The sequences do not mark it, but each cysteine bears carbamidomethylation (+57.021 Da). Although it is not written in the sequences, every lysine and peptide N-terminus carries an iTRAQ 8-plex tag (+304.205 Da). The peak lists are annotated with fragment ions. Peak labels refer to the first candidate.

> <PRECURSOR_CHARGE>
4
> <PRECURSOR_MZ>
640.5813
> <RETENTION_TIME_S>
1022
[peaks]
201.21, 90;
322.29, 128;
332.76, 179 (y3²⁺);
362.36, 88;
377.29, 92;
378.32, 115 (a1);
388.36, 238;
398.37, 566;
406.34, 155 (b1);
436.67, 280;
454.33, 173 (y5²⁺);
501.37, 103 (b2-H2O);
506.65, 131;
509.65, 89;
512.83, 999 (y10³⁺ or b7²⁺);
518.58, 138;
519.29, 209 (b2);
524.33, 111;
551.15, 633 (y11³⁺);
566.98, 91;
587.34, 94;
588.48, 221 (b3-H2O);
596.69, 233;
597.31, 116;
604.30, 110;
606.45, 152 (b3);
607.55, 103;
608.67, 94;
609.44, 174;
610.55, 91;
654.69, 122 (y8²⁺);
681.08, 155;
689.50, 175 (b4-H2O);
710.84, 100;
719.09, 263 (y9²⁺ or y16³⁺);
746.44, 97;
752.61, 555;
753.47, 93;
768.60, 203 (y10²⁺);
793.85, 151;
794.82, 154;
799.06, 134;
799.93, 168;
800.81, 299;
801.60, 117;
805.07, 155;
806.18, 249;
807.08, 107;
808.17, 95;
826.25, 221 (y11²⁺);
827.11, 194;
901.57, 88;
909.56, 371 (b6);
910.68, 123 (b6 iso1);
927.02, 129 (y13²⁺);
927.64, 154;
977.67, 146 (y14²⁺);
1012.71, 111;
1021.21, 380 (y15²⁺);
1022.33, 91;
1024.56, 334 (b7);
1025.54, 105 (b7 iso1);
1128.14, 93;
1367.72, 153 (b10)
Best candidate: TLSTSDDVEDRENEKGR [99%]
Modifications: only the fixed ones
Monoisotopic mass: 2558.3034 Da
Precursor error: -2.8 ppm
Bond coverage: 10 of 16
Protein match: Exocyst complex component 4 (Exoc4, Q62824)
Residues: 30-46
Residues whose order the peaks leave open: S5-D6, V8-E9, R11-E12, N13-E14, K15-R17

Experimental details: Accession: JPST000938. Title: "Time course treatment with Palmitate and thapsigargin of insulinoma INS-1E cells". The sample comes from Rattus rattus. Sample details: material: INS-1E insulinoma cells; strain: INS-1E. The protein sample was treated with trypsin for digestion. Mass spectrometer: LTQ Orbitrap Velos. Fragmentation method: CID. Expect fragment mass errors of up to 0.5 m/z.